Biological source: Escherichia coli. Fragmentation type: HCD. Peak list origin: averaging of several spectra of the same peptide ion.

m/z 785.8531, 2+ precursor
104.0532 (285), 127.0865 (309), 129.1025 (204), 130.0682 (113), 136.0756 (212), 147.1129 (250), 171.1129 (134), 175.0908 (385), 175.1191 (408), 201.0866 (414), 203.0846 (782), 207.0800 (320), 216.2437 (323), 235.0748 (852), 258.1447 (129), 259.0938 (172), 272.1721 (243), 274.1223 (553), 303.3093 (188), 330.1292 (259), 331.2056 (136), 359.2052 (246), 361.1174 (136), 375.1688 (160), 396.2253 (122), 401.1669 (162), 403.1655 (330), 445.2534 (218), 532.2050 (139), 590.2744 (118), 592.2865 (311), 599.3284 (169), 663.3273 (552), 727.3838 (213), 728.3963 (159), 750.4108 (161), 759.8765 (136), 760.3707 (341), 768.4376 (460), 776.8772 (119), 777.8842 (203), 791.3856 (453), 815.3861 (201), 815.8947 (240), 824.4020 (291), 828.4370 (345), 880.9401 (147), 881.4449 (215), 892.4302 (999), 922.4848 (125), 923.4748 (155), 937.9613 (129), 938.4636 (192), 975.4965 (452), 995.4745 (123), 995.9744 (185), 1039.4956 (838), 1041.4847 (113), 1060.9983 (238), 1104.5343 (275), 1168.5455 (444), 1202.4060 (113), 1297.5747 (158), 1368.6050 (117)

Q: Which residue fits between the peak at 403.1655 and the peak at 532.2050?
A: The residue matching the gap of 129.0395 is glutamate (E), residue mass 129.0426.

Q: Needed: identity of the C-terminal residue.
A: R, arginine.

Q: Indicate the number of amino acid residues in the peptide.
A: Number of residues: 14.

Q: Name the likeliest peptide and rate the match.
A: MAAEEFTQAM(ox)NGVR, probability 99%

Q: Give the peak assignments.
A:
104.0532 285 imm(M)
127.0865 309 n/a
129.1025 204 n/a
130.0682 113 n/a
136.0756 212 n/a
147.1129 250 n/a
171.1129 134 n/a
175.0908 385 a2
175.1191 408 y1
201.0866 414 internal AE
203.0846 782 b2
207.0800 320 n/a
216.2437 323 n/a
235.0748 852 n/a
258.1447 129 n/a
259.0938 172 internal EE
272.1721 243 n/a
274.1223 553 b3
303.3093 188 n/a
330.1292 259 internal AEE
331.2056 136 y3
359.2052 246 n/a
361.1174 136 n/a
375.1688 160 a4
396.2253 122 n/a
401.1669 162 internal AAEE
403.1655 330 b4
445.2534 218 y4
532.2050 139 b5
590.2744 118 n/a
592.2865 311 y5
599.3284 169 y6-CH4SO
663.3273 552 y6
727.3838 213 y7-CH4SO
728.3963 159 y7-CH4SO iso1
750.4108 161 n/a
759.8765 136 n/a
760.3707 341 n/a
768.4376 460 n/a
776.8772 119 n/a
777.8842 203 n/a
791.3856 453 y7
815.3861 201 n/a
815.8947 240 n/a
824.4020 291 n/a
828.4370 345 y8-CH4SO
880.9401 147 n/a
881.4449 215 n/a
892.4302 999 y8
922.4848 125 n/a
923.4748 155 n/a
937.9613 129 n/a
938.4636 192 n/a
975.4965 452 y9-CH4SO
995.4745 123 n/a
995.9744 185 n/a
1039.4956 838 y9
1041.4847 113 n/a
1060.9983 238 n/a
1104.5343 275 y10-CH4SO
1168.5455 444 y10
1202.4060 113 n/a
1297.5747 158 y11
1368.6050 117 y12

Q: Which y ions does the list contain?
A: y1, y3, y4, y5, y6, y7, y8, y9, y10, y11 and y12.

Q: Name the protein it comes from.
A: tRNA/tmRNA (uracil-C(5))-methyltransferase (trmA, P23003), residues 265 to 278.

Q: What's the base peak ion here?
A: The peak at m/z 892.4302 is assigned to y8, which represents the last 8 residues (TQAMNGVR), charge 1+.

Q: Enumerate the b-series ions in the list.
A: b2, b3, b4 and b5.